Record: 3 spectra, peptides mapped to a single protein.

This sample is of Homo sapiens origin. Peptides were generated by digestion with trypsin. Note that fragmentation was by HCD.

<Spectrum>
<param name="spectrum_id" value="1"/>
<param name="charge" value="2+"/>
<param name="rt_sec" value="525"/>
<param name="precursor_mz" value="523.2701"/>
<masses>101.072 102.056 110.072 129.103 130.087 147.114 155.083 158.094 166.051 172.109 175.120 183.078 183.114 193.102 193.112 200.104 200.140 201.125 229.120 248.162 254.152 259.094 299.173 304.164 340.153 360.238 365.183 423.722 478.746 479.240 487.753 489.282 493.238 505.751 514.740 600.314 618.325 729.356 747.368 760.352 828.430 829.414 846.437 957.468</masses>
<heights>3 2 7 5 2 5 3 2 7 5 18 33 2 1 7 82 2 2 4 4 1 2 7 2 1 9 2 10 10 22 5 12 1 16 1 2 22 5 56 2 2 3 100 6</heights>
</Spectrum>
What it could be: {"AQVEEEGKR": "secure"}
Annotated peaks: {"y_7+": 846.44, "b_2+": 200.10, "y_6+": 747.37, "b_2-NH3+": 183.08, "y_8-NH3++": 479.24, "y_5+": 618.33, "y_1+": 175.12, "y_4+": 489.28, "y_7++": 423.72, "y_8-H2O++": 478.75, "y_3+": 360.24, "b_3+": 299.17, "y_8-NH3+": 957.47, "y_6-H2O+": 729.36, "y_8++": 487.75, "a_2+": 172.11, "VE internal": 229.12, "immonium Q": 101.07, "y_7-NH3+": 829.41, "immonium E": 102.06, "y_5-H2O+": 600.31, "y_6-H2O++": 365.18, "y_7-H2O+": 828.43, "VE-CO internal": 201.13, "EE internal": 259.09, "y_1-NH3+": 158.09}

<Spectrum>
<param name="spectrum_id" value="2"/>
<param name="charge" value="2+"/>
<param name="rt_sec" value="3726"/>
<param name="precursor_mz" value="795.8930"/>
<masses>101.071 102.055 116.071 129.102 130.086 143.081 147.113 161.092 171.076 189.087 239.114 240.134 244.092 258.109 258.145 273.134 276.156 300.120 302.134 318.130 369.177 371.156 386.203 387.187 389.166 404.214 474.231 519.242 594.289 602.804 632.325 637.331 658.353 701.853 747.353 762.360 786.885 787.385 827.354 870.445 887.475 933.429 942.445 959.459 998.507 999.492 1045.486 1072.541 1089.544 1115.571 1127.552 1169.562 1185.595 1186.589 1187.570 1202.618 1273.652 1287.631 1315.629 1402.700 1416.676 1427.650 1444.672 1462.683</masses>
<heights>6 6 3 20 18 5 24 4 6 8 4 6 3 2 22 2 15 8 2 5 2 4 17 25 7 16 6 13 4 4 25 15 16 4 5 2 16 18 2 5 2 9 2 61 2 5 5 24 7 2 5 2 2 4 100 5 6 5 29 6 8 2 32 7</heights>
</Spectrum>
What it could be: {"STEALRWDLDQEK": "secure"}
Annotated peaks: {"b_10+": 1187.57, "b_8+": 959.46, "b_12+": 1444.67, "b_11+": 1315.63, "y_5+": 632.33, "y_3-NH3+": 387.19, "y_1+": 147.11, "b_9+": 1072.54, "y_2-H2O+": 258.15, "y_1-H2O+": 129.10, "p-NH3++": 787.39, "y_1-NH3+": 130.09, "y_3-H2O+": 386.20, "p-H2O++": 786.89, "y_3+": 404.21, "b_6+": 658.35, "y_10++": 637.33, "y_2+": 276.16, "y_4+": 519.24, "y_7+": 933.43, "b_3-H2O+": 300.12, "b_2+": 189.09, "a_12+": 1416.68, "b_4+": 389.17, "b_2-H2O+": 171.08, "y_10+": 1273.65, "immonium E": 102.06, "immonium Q": 101.07, "y_11+": 1402.70, "b_3+": 318.13, "a_11+": 1287.63, "y_9+": 1202.62, "y_6+": 747.35, "b_4-H2O+": 371.16, "b_10++": 594.29, "a_2+": 161.09, "y_11++": 701.85, "DQ internal": 244.09, "QE internal": 258.11, "y_9-NH3+": 1185.60, "b_12-NH3+": 1427.65, "b_10-H2O+": 1169.56, "TEA internal": 302.13}

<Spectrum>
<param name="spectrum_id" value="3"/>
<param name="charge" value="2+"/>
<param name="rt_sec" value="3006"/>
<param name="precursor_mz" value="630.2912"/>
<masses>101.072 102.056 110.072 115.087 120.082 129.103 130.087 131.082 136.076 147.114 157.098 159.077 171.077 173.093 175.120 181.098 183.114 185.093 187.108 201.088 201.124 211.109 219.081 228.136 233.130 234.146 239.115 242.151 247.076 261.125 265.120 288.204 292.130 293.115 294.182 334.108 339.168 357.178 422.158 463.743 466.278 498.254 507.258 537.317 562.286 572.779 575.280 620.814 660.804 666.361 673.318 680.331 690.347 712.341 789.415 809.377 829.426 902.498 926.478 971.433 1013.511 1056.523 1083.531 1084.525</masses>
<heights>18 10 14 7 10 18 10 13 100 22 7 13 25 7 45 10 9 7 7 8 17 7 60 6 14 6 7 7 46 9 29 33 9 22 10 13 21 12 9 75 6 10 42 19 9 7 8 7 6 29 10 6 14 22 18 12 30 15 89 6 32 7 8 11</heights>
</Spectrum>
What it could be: {"DMSPYEAYKR": "secure"}
Annotated peaks: {"immonium Y": 136.08, "y_7+": 926.48, "y_7++": 463.74, "a_2+": 219.08, "b_2+": 247.08, "y_1+": 175.12, "y_8++": 507.26, "y_8+": 1013.51, "y_6+": 829.43, "YE-CO internal": 265.12, "y_5+": 666.36, "YE internal": 293.12, "y_4+": 537.32, "PY-CO internal": 233.13, "b_3+": 334.11, "immonium E": 102.06, "y_8-H2O++": 498.25, "PY internal": 261.13, "EA internal": 201.09, "SP internal": 185.09, "SP-CO internal": 157.10, "EA-CO internal": 173.09, "y_9++": 572.78, "y_3+": 466.28}

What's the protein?
Envoplakin (EVPL, Q92817).